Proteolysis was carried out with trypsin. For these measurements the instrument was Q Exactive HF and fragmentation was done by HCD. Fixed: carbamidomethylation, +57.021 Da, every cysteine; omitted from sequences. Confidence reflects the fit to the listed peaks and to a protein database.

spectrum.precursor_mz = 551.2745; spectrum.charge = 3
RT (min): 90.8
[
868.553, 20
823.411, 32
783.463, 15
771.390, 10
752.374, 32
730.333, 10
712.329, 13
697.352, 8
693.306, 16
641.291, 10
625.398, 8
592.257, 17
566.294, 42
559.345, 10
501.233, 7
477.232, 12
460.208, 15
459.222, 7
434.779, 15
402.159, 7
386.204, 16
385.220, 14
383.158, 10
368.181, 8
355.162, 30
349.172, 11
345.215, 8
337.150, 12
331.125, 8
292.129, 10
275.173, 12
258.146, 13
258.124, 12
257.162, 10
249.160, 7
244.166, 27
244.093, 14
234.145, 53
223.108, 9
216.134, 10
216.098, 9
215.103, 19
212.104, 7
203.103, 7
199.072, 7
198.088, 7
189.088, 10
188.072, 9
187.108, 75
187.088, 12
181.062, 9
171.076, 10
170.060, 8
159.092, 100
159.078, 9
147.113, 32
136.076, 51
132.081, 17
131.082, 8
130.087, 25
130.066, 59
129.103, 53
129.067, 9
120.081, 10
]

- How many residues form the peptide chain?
  It contains 15 residues.

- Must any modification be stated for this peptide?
  None.

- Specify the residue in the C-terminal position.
  Lysine (K)

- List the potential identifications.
  ASQDVGTAVAWYQQK
Chance of being right: 99%

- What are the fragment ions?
  y1	147.113
y2	275.173
y4	566.294
y5	752.374
y6	823.411
b2	159.078
b4	402.159
b5	501.233
b8	730.333
y1-H2O	129.103
y1-NH3	130.087
y2-H2O	257.162
y2-NH3	258.146
y3-H2O	385.220
y3-NH3	386.204
y5-NH3++	368.181
b7-H2O	641.291
b8-H2O	712.329
a2	131.082
int SQD	331.125
imm Y	136.076
imm W	159.092

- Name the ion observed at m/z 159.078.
  m/z 159.078 is identified as b2, representing the first 2 residues (AS), charge 1+.

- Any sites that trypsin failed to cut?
  No, none.

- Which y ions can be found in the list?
  y1, y2, y4, y5 and y6.